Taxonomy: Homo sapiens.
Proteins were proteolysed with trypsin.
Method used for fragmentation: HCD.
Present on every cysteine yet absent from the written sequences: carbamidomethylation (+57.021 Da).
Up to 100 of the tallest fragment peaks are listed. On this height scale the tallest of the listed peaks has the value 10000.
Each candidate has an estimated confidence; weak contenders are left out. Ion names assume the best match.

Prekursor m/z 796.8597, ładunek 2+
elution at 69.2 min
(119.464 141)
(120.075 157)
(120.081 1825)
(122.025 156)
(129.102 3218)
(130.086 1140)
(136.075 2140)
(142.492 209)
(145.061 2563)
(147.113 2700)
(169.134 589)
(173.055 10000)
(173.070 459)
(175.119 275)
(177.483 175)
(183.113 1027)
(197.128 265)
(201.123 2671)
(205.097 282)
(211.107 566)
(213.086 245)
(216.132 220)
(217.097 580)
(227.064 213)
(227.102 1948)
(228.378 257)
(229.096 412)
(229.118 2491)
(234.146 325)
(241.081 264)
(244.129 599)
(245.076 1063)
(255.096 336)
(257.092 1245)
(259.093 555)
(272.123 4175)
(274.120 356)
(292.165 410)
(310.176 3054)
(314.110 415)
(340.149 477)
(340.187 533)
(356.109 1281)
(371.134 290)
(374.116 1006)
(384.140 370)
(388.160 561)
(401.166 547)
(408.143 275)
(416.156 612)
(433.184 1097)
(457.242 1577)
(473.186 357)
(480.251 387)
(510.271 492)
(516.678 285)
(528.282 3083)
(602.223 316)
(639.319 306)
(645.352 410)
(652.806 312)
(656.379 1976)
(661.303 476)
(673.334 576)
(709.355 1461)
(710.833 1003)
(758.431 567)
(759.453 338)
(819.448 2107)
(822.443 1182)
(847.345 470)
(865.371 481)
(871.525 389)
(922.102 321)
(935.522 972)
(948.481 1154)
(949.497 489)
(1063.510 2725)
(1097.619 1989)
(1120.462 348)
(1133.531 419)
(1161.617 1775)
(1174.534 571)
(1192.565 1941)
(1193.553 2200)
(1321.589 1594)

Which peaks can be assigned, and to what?
  147.113 y1 +K
  310.176 y2 +Y
  457.242 y3 +F
  528.282 y4 +A
  656.379 y5 +K
  819.448 y6 +Y
  948.481 y7 +E
  1063.510 y8 +D
  1192.565 y9 +E
  1321.589 y10 +E
  661.303 y10++
  710.833 y11++ +V
  173.055 b1 +[+43.0058]-E
  272.123 b2 +V
  401.166 b3 +E
  129.102 y1-H2O
  130.086 y1-NH3
  292.165 y2-H2O
  510.271 y4-H2O
  1174.534 y9-H2O
  145.061 a1
  244.129 a2
  201.123 VE-CO internal
  211.107 VE-H2O internal
  227.064 ED-H2O internal
  229.118 VE internal
  241.081 EE-H2O internal
  245.076 ED internal
  259.093 EE internal
  356.109 EED-H2O internal
  374.116 EED internal
  473.186 VEED internal
  120.081 imm F
  136.075 imm Y

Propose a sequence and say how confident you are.
- [+43.0058]-EVEEDEYKAFYK (confidence 0.99)

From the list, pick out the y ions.
y1, y2, y3, y4, y5, y6, y7, y8, y9, y10 and y11.

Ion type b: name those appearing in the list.
b1, b2 and b3.